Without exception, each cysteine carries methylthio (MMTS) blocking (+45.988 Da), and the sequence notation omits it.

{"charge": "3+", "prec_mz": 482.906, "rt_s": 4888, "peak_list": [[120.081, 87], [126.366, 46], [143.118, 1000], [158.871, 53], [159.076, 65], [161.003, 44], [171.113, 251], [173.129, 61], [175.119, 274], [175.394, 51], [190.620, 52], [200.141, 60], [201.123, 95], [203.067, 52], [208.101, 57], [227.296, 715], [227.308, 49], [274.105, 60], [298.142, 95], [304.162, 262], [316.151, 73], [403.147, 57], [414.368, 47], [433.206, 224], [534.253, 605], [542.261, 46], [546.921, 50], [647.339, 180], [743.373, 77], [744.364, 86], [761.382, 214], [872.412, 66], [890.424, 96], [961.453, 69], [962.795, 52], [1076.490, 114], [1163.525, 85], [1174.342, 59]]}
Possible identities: {"GILSDAENLTEER": "99%"}
Chemical formula: C59H99N17O25; Monoisotopic mass: 1445.6998 Da; Intensity explained: 72%; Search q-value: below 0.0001
Explained peaks:
143.118 → a(2)
171.113 → b(2)
173.129 → internal-LS-CO
175.119 → y(1)
201.123 → internal-LS
203.067 → internal-SD
208.101 → y(3)-H2O++
274.105 → internal-SDA
298.142 → internal-LSD-H2O
304.162 → y(2)
316.151 → internal-LSD
403.147 → internal-SDAE
433.206 → y(3)
534.253 → y(4)
647.339 → y(5)
743.373 → y(6)-H2O
761.382 → y(6)
872.412 → y(7)-H2O
890.424 → y(7)
961.453 → y(8)
1076.490 → y(9)
1163.525 → y(10)

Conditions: Sample origin: Arabidopsis thaliana. The sample: strain: Col-0; material: seedlings, 7-day-old; extract: streptavidin pull-down of biotinylated proteins, on-bead trypsin digest. Digested with trypsin. The instrument was Orbitrap Exploris 480, and the fragmentation method was HCD.